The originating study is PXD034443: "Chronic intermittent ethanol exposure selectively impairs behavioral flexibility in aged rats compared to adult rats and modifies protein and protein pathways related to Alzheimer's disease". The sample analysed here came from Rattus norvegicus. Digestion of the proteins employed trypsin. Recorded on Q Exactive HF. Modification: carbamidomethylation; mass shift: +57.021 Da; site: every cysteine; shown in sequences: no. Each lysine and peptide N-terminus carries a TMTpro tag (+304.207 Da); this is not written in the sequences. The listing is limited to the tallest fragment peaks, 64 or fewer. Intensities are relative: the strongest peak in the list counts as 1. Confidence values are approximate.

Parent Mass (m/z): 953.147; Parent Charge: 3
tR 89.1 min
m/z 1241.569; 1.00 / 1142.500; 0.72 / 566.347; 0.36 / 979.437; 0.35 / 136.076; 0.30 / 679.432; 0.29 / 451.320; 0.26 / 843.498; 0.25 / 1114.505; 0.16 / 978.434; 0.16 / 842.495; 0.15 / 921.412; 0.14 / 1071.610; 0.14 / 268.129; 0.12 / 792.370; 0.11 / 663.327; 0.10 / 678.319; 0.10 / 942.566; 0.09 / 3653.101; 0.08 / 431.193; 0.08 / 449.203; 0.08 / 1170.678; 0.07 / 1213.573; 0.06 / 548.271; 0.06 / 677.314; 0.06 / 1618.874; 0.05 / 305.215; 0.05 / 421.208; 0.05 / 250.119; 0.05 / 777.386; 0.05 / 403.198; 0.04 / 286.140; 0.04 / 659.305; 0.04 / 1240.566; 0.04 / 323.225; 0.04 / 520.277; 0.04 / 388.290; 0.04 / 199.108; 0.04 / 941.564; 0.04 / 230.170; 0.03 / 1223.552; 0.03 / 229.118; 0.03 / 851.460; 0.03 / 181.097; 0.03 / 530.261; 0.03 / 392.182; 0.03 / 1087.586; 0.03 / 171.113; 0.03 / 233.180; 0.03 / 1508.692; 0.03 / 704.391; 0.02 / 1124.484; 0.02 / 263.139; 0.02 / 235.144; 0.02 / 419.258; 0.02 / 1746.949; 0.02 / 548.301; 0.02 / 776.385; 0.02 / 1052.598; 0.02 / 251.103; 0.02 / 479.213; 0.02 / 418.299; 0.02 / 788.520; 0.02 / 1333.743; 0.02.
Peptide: NEDEEGYVPTSYVEVYLDK, confident, 99%
Modifications: only the fixed ones; Molecular formula: C116[13C]14H195N23[15N]4O44; Calculated monoisotopic mass: 2856.4202 Da; Bonds covered: 12 of 18; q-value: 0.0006; Protein: Formin-binding protein 1 (Fnbp1, Q8R511); Position in protein: 593-611; Species: Rattus norvegicus; Order taken from the database: Y7-V8, P9-E14
Ion assignments:
y2: 566.35
Y immonium: 136.08
y3: 679.43
y1: 451.32
b6: 978.43
y4: 842.50
b5: 921.41
int PTS-18: 268.13
b4: 792.37
b3: 663.33
int EGYV: 449.20
int PTSYV: 548.27
int PTSYVE: 677.31
cleaved tag: 305.22
int PTS: 286.14
b8: 1240.57
y5: 941.56
int YVE: 392.18
b1: 419.26
b2: 548.30
y6-18: 1052.60
int SYVE: 479.21